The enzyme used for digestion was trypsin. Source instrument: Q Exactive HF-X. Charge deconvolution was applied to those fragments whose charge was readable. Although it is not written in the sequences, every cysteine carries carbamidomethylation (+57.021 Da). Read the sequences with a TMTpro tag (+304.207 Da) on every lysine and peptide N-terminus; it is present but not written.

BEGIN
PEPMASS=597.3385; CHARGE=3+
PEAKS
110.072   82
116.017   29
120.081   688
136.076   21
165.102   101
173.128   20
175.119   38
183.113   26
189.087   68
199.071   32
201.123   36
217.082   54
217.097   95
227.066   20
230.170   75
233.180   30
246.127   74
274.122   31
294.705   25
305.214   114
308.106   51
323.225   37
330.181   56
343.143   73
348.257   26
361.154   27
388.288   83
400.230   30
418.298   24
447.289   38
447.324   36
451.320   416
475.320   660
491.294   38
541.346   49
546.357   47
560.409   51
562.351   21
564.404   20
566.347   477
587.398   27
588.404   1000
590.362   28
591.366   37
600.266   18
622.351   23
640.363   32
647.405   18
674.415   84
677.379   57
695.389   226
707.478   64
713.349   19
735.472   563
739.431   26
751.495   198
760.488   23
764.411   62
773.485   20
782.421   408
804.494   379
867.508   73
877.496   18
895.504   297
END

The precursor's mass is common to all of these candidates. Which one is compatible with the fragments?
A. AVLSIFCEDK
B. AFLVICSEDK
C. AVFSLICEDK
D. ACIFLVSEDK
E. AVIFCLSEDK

Answer: E
b and y ions matched: 5 for A, 5 for B, 4 for C, 4 for D and 8 for E.

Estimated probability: 0.99
Peak annotations: 120.081 -> F immonium, 173.128 -> int(LS-CO), 183.113 -> int(LS-H2O), 189.087 -> int(SE-CO), 199.071 -> int(SE-H2O), 201.123 -> int(LS), 217.082 -> int(SE), 246.127 -> int(CL-CO), 274.122 -> int(CL), 305.214 -> cleaved tag, 308.106 -> int(FC), 343.143 -> int(CLS-H2O), 348.257 -> a1+, 361.154 -> int(CLS), 447.324 -> a2+, 451.320 -> y1+, 475.320 -> b2+, 560.409 -> a3+, 566.347 -> y2+, 588.404 -> b3+, 677.379 -> y3-H2O+, 695.389 -> y3+, 707.478 -> a4+, 735.472 -> b4+, 764.411 -> y4-H2O+, 782.421 -> y4+, 867.508 -> a5+, 877.496 -> b5-H2O+, 895.504 -> b5+